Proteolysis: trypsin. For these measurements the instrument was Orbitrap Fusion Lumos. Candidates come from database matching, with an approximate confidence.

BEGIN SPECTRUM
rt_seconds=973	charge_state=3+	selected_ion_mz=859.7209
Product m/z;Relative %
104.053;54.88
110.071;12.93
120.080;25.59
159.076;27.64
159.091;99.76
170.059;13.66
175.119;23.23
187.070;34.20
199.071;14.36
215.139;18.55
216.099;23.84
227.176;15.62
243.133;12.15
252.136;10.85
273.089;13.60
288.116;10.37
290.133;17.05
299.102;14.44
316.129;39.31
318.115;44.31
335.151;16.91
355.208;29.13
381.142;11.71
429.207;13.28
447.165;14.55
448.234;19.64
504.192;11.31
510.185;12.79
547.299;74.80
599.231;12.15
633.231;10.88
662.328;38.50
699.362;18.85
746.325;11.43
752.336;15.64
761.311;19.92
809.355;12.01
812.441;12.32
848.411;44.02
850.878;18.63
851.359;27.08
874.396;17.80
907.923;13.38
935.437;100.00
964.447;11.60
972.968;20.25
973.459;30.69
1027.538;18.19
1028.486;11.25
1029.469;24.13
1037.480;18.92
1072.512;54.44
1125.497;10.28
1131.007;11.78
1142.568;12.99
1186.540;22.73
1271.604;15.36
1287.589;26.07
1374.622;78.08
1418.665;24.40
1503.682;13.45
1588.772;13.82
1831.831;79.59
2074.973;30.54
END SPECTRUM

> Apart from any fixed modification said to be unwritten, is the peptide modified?
Yes, record carbamidomethylation on C20.

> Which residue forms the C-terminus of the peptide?
Arginine, symbol R.

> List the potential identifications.
DAMWELLTNESTNHSWDVLC[+57.0215]R
Confidence: 99%

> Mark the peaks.
immonium M: 104.053
immonium H: 110.071
a2: 159.076
immonium W: 159.091
y1: 175.119
b2: 187.070
LT internal: 215.139
TN internal: 216.099
LL internal: 227.176
EL internal: 243.133
WE internal: 316.129
b3: 318.115
y2: 335.151
y3: 448.234
b4: 504.192
y4: 547.299
b5: 633.231
y5: 662.328
b6: 746.325
y12(2+): 752.336
y13(2+): 809.355
y6: 848.411
y14-H2O(2+): 850.878
y14-NH3(2+): 851.359
y15-NH3(2+): 907.923
y7: 935.437
y16-NH3(2+): 964.447
y16(2+): 972.968
y17-H2O(2+): 1028.486
y17(2+): 1037.480
y8: 1072.512
y9: 1186.540
y10: 1287.589
y11: 1374.622
y12: 1503.682
y15: 1831.831

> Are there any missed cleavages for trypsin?
Count: 0.

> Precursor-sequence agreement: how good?
theoretical_mz=859.7214; error=-0.6 ppm.

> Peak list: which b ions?
b2, b3, b4, b5 and b6.

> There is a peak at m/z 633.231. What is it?
Peak at m/z 633.231, assigned b5: the first 5 residues (DAMWE), charge 1+.